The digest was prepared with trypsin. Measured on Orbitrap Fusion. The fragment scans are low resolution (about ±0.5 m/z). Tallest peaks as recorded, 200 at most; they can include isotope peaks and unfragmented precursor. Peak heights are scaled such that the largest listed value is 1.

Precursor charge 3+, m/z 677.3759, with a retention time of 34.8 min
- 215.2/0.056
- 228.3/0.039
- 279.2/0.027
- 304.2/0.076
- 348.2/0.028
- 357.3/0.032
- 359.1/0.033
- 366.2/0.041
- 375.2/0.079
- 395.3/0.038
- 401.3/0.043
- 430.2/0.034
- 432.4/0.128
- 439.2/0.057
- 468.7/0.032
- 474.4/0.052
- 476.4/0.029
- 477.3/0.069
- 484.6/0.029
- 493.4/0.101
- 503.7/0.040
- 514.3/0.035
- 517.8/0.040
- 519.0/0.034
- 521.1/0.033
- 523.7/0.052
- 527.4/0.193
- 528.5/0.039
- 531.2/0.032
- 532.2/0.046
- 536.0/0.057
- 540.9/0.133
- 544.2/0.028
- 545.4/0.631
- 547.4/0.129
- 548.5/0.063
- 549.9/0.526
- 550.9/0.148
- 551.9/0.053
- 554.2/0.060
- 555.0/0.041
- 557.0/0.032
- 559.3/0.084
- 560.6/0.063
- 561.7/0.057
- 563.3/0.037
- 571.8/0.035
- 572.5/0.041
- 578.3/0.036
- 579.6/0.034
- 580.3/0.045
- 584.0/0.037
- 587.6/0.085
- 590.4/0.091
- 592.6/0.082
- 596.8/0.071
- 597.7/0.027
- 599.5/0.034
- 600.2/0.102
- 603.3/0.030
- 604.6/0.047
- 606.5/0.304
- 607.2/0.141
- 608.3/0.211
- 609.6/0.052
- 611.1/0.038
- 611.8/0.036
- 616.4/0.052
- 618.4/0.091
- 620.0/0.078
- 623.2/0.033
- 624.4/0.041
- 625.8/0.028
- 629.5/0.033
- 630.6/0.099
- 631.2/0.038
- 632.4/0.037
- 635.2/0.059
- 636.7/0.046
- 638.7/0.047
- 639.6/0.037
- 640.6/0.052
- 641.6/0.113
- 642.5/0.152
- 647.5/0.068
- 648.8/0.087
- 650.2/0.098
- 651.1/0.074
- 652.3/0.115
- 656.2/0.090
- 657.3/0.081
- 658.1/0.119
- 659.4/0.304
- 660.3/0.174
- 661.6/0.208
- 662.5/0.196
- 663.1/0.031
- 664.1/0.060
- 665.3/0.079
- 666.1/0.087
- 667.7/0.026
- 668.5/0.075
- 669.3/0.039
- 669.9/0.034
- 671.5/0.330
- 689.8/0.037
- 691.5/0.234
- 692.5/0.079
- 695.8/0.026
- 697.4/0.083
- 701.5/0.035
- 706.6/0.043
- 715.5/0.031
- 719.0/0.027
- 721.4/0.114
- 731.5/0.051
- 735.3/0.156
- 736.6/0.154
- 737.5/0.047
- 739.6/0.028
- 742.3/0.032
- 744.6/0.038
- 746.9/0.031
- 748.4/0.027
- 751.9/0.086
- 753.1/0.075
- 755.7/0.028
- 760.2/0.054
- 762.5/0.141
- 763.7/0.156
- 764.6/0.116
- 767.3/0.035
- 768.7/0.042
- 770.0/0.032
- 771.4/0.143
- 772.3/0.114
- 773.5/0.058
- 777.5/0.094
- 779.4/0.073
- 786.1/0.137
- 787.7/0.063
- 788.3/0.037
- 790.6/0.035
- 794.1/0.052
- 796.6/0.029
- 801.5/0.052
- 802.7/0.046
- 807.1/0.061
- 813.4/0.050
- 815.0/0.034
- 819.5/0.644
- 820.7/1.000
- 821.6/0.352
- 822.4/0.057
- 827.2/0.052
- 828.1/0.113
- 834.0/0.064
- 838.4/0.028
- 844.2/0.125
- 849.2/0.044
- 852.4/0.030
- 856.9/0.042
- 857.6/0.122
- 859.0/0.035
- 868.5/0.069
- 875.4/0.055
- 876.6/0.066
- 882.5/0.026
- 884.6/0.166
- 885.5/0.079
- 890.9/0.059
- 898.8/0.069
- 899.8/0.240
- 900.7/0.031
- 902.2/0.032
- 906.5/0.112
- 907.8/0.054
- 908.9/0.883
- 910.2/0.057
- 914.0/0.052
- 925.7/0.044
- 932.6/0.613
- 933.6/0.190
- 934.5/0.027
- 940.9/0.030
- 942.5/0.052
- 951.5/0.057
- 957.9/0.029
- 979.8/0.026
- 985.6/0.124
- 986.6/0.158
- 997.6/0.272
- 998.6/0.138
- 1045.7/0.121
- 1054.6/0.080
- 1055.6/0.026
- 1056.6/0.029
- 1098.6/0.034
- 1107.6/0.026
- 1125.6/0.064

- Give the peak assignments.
  908.9: y16^2, 819.5: y8, 932.6: y9, 549.9: b9^2, 671.5: prec-18^3, 606.5: b10^2 or y16^3, 691.5: y6, 661.6: b12-18^2, 933.6: y9 M+1, 762.5: y7, 844.2: y15^2, 985.6: b8, 857.6: b7, 1045.7: y10, 493.4: b8^2, 777.5: b14^2, 590.4: y5, 587.6: y11^2, 692.5: y6 M+1, 477.3: y4, 215.2: b2, 1098.6: b9

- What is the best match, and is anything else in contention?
    TIEELRDKILGATIENSK - 0.99

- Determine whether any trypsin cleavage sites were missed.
  No cut occurred after R6 and K8, so the count is 2.